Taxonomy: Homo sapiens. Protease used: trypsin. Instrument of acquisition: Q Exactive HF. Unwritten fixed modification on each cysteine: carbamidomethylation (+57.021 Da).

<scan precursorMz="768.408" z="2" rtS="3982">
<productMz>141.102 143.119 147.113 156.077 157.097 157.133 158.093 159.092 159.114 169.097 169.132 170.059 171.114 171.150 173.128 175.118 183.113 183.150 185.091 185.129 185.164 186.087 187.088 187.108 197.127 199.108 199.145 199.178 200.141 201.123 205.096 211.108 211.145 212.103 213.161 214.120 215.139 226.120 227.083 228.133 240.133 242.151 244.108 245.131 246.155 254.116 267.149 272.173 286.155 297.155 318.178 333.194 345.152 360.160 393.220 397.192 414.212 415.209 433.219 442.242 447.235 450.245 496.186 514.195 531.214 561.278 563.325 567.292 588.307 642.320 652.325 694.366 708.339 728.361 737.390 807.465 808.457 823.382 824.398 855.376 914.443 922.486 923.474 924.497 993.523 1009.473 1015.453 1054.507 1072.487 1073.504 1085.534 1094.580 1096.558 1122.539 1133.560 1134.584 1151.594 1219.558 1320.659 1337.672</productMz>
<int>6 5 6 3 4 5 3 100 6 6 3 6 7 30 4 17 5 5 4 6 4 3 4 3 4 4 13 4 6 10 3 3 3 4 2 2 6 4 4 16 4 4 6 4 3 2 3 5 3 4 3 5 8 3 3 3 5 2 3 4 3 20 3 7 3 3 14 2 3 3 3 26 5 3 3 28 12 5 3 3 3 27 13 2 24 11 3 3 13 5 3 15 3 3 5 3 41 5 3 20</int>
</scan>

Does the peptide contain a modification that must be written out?
No, none.

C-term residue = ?
R = arginine.

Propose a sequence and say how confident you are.
VVWGTADIMIGFAR, probability 0.99

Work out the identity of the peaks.
143.119: int(IG-CO), 158.093: y1-NH3, 159.092: immonium W, 171.114: int(IG), 171.150: a2, 175.118: y1, 199.145: b2, 205.096: int(GF), 244.108: int(WG), 245.131: int(IM), 246.155: y2, 286.155: int(VW), 360.160: int(DIM), 393.220: y3, 433.219: y4-NH3, 442.242: b4, 450.245: y4, 563.325: y5, 567.292: y11-H2O^2+, 694.366: y6, 807.465: y7, 922.486: y8, 993.523: y9, 1094.580: y10, 1133.560: y11-H2O, 1151.594: y11, 1320.659: y12-NH3, 1337.672: y12
Further peaks fit a co-eluting peptide: LNWLSVDFNNWK, 2+, precursor 768.38. Ions: 147.113: y1, 228.133: b2, 333.194: y2, 414.212: b3, 447.235: y3, 561.278: y4, 1009.473: y8